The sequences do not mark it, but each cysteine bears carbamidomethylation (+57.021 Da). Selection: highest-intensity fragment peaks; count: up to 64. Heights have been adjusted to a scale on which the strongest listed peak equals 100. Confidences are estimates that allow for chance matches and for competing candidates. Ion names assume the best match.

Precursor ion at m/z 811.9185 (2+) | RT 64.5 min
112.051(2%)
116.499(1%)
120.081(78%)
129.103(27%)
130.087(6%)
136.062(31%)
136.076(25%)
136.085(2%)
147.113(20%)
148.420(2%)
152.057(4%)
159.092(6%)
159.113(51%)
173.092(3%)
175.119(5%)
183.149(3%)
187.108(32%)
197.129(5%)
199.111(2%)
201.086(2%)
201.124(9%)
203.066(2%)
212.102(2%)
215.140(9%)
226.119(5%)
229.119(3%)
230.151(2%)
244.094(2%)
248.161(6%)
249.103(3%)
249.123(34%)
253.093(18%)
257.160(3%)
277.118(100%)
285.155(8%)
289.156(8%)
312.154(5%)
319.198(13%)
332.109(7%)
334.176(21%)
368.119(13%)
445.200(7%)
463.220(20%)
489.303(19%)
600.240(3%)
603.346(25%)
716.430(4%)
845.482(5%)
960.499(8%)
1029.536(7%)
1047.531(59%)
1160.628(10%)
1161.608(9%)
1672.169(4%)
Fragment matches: 147.113 is y1 +K, 248.161 is y2 +T, 319.198 is y3 +A, 489.303 is y5 +GL, 603.346 is y6 +N, 716.430 is y7 +I, 845.482 is y8 +E, 960.499 is y9 +D, 1047.531 is y10 +S, 1160.628 is y11 +I, 187.108 is b2 +SV, 334.176 is b3 +F, 463.220 is b4 +E, 129.103 is y1-H2O, 130.087 is y1-NH3, 230.151 is y2-H2O, 159.113 is a2, 173.092 is internal-AT, 201.124 is internal-IS, 203.066 is internal-SD, 249.123 is internal-FE-CO, 277.118 is internal-FE, 285.155 is internal-ING, 332.109 is internal-SDE, 120.081 is imm. F
Hits: {"SVFEISDEINGLATK": 0.99}
PTMs: none
Theoretical neutral mass: 1621.8199 Da
Mass error: +1.6 ppm
Intensity explained: 75%
Observed mass: 1621.822 Da

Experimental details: Experimental condition: organism: Bacillus sp. Digest: trypsin.